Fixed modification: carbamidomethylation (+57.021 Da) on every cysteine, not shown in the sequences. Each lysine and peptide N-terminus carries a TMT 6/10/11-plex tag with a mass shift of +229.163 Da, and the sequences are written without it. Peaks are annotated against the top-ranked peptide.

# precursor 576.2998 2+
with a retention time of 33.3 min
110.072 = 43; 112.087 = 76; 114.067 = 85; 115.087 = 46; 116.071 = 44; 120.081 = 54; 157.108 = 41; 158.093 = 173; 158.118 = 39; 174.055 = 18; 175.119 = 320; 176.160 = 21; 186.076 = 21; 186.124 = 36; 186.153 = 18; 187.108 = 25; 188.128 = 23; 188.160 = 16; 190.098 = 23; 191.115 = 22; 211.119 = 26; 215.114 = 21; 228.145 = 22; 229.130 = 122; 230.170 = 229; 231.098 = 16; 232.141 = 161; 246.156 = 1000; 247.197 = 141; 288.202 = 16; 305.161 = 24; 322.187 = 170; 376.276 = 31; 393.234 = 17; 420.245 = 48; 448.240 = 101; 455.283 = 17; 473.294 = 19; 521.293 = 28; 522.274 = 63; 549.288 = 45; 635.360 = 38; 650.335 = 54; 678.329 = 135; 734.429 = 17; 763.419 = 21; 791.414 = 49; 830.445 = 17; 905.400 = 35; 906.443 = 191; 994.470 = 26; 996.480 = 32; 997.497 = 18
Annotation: no ion series assigned
Candidate: no peptide assigned
Precursor neutral mass: 1150.585 Da

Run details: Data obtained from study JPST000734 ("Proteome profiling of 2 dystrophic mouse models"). Sample species: Mus musculus. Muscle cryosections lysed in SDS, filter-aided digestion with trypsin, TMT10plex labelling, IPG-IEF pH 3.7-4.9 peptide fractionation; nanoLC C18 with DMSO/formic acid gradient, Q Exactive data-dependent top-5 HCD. Experimental condition: strain: C57BL/6 background; material: tibialis anterior muscle; health: mixed: healthy and Duchenne muscular dystrophy models; time: 80 weeks of age; multiplexed genotypes: wild type, mdx, mdx52 (3 mice each); fraction: IEF fraction 35. Digestion protease: trypsin. Instrument = Q Exactive; fragmentation = HCD.